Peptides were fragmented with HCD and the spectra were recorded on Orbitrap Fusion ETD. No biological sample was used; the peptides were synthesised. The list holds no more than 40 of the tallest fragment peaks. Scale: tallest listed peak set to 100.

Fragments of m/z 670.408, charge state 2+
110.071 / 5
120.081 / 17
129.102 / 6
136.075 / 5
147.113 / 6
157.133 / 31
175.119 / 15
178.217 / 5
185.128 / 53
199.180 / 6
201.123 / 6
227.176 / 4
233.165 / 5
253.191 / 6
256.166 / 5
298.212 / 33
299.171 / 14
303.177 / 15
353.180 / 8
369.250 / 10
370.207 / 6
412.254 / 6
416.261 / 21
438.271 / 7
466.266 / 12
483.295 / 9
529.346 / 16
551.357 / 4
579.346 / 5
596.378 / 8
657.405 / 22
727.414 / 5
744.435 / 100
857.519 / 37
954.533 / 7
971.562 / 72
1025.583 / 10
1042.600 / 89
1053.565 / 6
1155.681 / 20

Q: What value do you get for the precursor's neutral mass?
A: 1338.801 Da, which is the difference m/z − 1.00728 multiplied by 2.

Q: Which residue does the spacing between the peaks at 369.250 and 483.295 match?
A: The spacing of 114.045 matches asparagine (N), whose residue mass is 114.043.

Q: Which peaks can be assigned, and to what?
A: 744.435 y6; 1042.600 y9; 971.562 y8; 185.128 b2; 857.519 y7; 298.212 b3; 157.133 a2; 657.405 y5; 416.261 y3; 1155.681 y10; 529.346 y4; 303.177 y2; 175.119 y1; 299.171 internal IAN; 466.266 b5-17; 369.250 b4; 483.295 b5; 596.378 b6; 954.533 y8-17; 201.123 internal LS; 412.254 internal LIAN; 199.180 internal LI-28; 727.414 y6-17; 579.346 b6-17; 227.176 internal LI

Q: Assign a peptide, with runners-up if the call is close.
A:
* ALIANLSQILQR: firm

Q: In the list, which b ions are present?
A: b2, b3, b4, b5 and b6.

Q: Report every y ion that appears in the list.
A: y1, y2, y3, y4, y5, y6, y7, y8, y9 and y10.

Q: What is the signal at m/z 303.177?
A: m/z 303.177, ion y2, the last 2 residues (QR), charge 1+.

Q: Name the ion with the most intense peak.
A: m/z 744.435 is assigned as y6, that is, the last 6 residues (SQILQR), charge 1+.